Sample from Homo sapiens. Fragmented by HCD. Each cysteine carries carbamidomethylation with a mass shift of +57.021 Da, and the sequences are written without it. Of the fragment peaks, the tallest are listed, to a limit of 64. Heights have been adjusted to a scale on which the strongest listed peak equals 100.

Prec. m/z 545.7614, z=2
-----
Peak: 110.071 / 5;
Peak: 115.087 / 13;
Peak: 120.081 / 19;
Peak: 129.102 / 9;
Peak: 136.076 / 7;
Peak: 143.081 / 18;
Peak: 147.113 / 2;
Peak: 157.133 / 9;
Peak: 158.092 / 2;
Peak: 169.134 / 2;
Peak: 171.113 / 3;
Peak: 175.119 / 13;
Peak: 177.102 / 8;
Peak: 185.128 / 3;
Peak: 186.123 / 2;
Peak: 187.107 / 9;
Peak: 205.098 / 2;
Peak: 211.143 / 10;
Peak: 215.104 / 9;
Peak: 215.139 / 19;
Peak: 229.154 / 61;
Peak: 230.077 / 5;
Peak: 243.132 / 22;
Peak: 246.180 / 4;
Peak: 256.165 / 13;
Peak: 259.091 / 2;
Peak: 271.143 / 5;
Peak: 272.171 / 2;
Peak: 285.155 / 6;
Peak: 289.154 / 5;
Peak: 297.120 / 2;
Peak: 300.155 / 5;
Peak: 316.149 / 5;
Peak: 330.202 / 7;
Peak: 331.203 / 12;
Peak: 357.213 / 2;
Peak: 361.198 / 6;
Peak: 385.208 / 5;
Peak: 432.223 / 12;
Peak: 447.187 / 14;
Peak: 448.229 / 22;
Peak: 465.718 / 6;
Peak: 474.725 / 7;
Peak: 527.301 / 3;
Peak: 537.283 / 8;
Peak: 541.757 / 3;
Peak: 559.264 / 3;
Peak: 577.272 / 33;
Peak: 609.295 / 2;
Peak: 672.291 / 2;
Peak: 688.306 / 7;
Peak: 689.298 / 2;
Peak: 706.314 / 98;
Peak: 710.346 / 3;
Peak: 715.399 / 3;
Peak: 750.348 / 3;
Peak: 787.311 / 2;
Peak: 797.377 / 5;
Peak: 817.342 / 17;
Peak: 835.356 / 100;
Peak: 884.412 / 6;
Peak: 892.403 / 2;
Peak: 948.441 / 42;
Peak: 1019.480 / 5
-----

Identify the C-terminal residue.
Arginine, i.e. R.

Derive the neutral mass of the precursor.
1089.508 Da, obtained as 2 × (m/z − 1.00728).

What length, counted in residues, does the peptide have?
Number of residues: 9.

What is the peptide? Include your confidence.
AALEEESWR
Probability: 0.99

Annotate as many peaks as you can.
  175.119 y1
  361.198 y2
  448.229 y3
  577.272 y4
  706.314 y5
  835.356 y6
  948.441 y7
  474.725 y7²⁺
  1019.480 y8
  143.081 b2
  256.165 b3
  385.208 b4
  158.092 y1-NH3
  559.264 y4-H2O
  688.306 y5-H2O
  817.342 y6-H2O
  465.718 y7-H2O²⁺
  115.087 a2
  357.213 a4
  157.133 internal-AL-CO
  185.128 internal-AL
  215.139 internal-LE-CO
  243.132 internal-LE
  259.091 internal-EE

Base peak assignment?
That peak, m/z 835.356, is y6: the last 6 residues (EEESWR), charge 1+.

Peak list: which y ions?
y1, y2, y3, y4, y5, y6, y7 and y8.

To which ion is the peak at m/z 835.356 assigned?
m/z 835.356: y6, the last 6 residues (EEESWR), charge 1+.